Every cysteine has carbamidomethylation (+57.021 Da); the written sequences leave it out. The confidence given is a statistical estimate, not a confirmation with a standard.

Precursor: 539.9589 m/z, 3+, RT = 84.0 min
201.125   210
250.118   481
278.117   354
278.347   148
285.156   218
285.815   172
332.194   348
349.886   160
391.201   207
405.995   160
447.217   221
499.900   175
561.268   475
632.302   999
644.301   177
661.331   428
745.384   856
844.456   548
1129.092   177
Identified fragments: 632.302 -> y(6), 745.384 -> y(7), 844.456 -> y(8), 250.118 -> a(2), 561.268 -> y(5), 661.331 -> b(6), 278.117 -> b(2), 332.194 -> y(3), 447.217 -> y(4), 285.156 -> internal NGL, 391.201 -> b(3), 644.301 -> b(6)-NH3
Top candidate: NYIVNGLVLANDGQK
Reliability: 99%
Mods: none | Calculated mass: 1616.8522 Da | Error: +1.6 ppm | Explained intensity: 82% | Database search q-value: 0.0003 | Species: Ramazzottius varieornatus | Residues whose order the peaks leave open: N1-Y2, V4-G6, G13-K15

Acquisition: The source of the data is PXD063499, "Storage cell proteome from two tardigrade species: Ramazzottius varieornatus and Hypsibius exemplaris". The study's record names Ramazzottius varieornatus and Hypsibius exemplaris. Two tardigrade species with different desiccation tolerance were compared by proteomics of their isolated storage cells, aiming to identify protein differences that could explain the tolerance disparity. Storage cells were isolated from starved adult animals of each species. Conditions of this sample: material: storage cells; treatment: starved 48 h. Protease used: trypsin. Instrument = Orbitrap Exploris 480; fragmentation = HCD.